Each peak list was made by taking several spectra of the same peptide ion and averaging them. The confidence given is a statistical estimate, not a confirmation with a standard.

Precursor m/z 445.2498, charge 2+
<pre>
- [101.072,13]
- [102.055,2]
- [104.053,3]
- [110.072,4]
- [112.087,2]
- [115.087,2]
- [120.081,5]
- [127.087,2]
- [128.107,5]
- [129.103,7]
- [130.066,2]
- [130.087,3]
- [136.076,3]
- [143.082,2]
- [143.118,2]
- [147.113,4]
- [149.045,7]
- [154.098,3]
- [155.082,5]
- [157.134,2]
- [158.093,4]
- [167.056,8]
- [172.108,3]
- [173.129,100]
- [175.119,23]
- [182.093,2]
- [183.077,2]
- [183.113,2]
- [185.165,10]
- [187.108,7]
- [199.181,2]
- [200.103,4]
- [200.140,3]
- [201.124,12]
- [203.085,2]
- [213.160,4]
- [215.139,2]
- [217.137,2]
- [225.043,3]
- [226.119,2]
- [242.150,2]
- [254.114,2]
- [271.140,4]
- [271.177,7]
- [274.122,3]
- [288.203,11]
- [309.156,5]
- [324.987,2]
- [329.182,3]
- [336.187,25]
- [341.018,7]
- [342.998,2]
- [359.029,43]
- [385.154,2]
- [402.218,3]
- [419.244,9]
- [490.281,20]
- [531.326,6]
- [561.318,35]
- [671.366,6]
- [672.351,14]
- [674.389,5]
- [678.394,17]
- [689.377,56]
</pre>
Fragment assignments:
a2: 173.129
y6: 689.377
y5: 561.318
y1: 175.119
y4: 490.281
y6-NH3: 672.351
imm. Q: 101.072
b2: 201.124
y2: 288.203
y3: 419.244
y2-NH3: 271.177
int(QA): 200.103
int(QAA): 271.140
y1-NH3: 158.093
imm. M: 104.053
b3: 329.182
y3-NH3: 402.218
int(AAM): 274.122
int(QA-CO): 172.108
int(AM): 203.085
int(AA-CO): 115.087
imm. R-NH3: 112.087
int(IQ): 242.150
b2-H2O: 183.113
int(AA): 143.082
Candidate sequences:
- SIQAAMLR (confident, 99%)
Mods: none | Molecular formula: C37H68N12O11S | Matched intensity: 60% | Order not shown by the fragments: S1-I2

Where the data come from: The sample was sourced from Escherichia coli. Fragmentation was carried out by HCD.